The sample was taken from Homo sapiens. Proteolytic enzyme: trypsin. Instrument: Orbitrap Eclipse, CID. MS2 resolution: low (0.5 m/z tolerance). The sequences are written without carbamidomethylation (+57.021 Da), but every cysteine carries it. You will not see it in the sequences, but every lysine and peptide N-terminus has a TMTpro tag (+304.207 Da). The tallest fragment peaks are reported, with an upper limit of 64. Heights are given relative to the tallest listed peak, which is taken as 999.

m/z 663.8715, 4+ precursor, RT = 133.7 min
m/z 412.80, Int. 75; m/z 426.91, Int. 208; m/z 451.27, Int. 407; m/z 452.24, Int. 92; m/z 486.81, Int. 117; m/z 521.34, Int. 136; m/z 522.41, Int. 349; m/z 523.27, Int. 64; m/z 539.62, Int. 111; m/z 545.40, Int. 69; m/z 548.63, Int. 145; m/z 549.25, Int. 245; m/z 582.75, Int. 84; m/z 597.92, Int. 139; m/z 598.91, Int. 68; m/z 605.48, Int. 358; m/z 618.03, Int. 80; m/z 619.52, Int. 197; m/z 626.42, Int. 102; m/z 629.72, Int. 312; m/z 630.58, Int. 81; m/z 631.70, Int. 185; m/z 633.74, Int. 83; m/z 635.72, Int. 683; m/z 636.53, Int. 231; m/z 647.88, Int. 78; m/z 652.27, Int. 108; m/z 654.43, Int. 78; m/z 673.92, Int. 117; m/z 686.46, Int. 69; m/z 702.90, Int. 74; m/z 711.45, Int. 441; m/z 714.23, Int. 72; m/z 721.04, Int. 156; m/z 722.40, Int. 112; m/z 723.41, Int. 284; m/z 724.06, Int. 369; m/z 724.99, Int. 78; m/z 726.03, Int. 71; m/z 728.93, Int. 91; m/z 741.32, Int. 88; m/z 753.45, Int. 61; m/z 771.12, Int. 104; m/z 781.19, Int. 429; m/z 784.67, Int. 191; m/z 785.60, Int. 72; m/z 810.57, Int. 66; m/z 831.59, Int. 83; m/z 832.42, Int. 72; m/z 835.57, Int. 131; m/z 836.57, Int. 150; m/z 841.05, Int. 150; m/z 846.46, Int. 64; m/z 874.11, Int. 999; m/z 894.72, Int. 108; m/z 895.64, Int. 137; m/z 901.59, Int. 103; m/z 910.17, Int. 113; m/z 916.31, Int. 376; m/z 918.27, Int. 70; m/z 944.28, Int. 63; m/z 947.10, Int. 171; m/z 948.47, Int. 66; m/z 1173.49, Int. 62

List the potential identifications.
ESPPHEDLMVQIHSILAK
Confidence: firm, 99%

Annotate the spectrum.
b(5)(2+) 426.91, y(1) 451.27, y(1) M+1 452.24, y(6)(2+) 486.81, b(2) 521.34, y(2) 522.41, y(2) M+1 523.27, b(8)(2+) 605.48, y(3) or b(14)(3+) 635.72, y(10)(2+) 722.40, b(11)(2+) 784.67, y(5) 835.57, y(12)(2+) 836.57, b(12)(2+) 841.05

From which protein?
Cytosolic carboxypeptidase 1 (AGTPBP1, Q9UPW5), residues 124 to 141.

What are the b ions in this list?
b2, b5, b8, b11 and b12.

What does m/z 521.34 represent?
The peak at m/z 521.34 belongs to b(2), i.e. the first 2 residues (ES), charge 1+.